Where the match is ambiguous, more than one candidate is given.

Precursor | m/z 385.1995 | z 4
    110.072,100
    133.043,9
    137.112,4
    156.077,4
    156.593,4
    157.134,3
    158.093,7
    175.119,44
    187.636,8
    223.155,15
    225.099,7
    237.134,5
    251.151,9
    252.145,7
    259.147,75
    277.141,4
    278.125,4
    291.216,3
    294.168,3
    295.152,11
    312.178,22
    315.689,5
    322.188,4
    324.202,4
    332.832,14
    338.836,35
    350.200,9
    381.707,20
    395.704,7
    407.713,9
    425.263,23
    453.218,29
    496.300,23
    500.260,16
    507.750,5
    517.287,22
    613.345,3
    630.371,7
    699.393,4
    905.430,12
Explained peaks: 175.119 y1+; 312.178 y2+; 156.593 y2++; 425.263 y3+; 496.300 y4+; 517.287 b3+; 259.147 b3++; 630.371 b4+; 315.689 b4++; 395.704 b5++; 905.430 b6+; 453.218 b6++; 158.093 y1-NH3+; 294.168 y2-H2O+; 295.152 y2-NH3+; 500.260 b3-NH3+; 613.345 b4-NH3+; 223.155 internal LH-CO; 251.151 internal LH; 322.188 internal HAL; 110.072 Imm-H; 133.043 Imm-C(cam)
Best hit: [iTRAQ4plex]-RTDLC[Carbamidomethyl]DHALHR, 0.99
Elemental formula: C60[13C]3H104N23[15N]O19S
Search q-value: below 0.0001
Source protein: Protein canopy homolog 2 (Cnpy2, Q9QXT0)
Taxon: Mus musculus

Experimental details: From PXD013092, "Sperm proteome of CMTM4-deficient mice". Sample: Mus musculus. The sample: material: sperm; itraq mix: Cmtm4 knockout and wild type. Peptides were produced with trypsin as the protease. Instrument | Q Exactive.